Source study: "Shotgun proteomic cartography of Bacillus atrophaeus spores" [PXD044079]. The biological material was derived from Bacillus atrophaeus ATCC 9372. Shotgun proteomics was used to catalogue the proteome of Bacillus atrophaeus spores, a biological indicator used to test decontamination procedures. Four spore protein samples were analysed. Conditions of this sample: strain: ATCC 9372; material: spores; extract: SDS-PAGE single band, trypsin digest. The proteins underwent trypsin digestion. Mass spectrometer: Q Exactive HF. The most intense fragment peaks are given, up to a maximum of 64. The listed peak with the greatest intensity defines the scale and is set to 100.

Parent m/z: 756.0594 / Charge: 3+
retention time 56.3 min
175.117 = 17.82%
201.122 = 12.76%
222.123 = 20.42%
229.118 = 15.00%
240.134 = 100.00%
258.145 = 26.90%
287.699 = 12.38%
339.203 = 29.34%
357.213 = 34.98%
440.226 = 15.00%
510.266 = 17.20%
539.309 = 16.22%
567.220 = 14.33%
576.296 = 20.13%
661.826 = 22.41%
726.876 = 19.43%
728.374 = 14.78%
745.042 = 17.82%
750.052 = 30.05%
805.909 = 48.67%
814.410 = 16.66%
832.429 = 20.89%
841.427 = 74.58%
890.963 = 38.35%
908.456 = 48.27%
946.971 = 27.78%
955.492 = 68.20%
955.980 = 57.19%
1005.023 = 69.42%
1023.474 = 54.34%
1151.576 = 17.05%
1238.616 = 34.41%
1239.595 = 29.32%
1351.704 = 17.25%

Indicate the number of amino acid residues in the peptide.
Peptide length = 21 residues.

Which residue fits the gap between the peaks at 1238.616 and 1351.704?
Delta = 113.088; match: leucine or isoleucine (L/I) (residue mass 113.084).

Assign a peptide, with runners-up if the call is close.
EKVEVASATLSKDGQNVTAYR
How sure: firm
Competing matches: none in contention

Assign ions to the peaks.
175.117 → y1
201.122 → int. LS
229.118 → int. VE
240.134 → b2-H2O
258.145 → b2
339.203 → b3-H2O
357.213 → b3
510.266 → y4
576.296 → y10^2+
726.876 → y13^2+
750.052 → precursor-H2O^3+
805.909 → y15^2+
832.429 → y16-H2O^2+
841.427 → y16^2+
890.963 → y17^2+
908.456 → y8
946.971 → y18-NH3^2+
955.492 → y18^2+
955.980 → b19-H2O^2+
1005.023 → y19^2+
1023.474 → y9
1151.576 → y10
1238.616 → y11
1351.704 → y12

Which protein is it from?
Phage protein (BATR1942_03660, A0ABN3ZBW3), residues 4 to 24.

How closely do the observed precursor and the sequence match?
Error in ppm: -1.6 (calculated m/z 756.0606).

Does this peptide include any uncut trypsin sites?
Yes: after K2 and K12 (2 in all).